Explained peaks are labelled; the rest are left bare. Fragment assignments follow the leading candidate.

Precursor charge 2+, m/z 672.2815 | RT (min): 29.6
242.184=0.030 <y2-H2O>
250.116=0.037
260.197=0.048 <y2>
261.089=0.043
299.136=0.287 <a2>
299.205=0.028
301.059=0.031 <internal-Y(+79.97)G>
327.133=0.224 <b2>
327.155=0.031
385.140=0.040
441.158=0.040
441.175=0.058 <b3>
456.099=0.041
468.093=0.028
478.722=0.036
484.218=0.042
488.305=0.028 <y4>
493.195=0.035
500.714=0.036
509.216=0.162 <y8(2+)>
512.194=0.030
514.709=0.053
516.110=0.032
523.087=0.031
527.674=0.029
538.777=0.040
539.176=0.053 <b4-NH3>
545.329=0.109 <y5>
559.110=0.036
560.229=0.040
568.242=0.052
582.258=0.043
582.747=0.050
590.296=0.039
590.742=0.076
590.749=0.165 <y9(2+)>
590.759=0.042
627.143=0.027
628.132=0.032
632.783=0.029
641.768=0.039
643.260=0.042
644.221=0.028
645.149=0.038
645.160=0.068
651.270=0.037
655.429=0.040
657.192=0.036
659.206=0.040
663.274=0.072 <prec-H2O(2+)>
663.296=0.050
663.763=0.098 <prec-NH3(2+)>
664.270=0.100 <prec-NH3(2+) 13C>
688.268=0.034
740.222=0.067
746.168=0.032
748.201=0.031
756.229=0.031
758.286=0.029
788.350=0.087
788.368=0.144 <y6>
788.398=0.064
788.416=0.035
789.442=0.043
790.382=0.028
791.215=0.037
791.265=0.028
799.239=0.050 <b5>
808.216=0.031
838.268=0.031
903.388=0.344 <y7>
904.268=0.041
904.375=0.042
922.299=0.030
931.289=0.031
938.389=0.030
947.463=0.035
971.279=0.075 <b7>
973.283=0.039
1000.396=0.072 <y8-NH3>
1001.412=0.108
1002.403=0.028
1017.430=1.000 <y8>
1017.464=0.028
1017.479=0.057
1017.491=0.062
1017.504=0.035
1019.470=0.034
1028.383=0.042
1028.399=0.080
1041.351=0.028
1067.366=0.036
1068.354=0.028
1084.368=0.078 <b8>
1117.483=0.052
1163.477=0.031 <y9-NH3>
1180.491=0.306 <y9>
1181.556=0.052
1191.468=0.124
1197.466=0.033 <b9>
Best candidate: YYNDY(+79.97)GDIIK
Confidence: 0.99
Mods: phosphorylation on Y5
Precursor mass error: +0.1 ppm
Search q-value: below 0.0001
Order not fixed by the main ion series: none

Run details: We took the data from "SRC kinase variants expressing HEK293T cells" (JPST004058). organism=Homo sapiens. Experimental condition: strain: HEK293T; material: cell lysate; extract: TiO2 phosphopeptide enrichment. Protease: trypsin.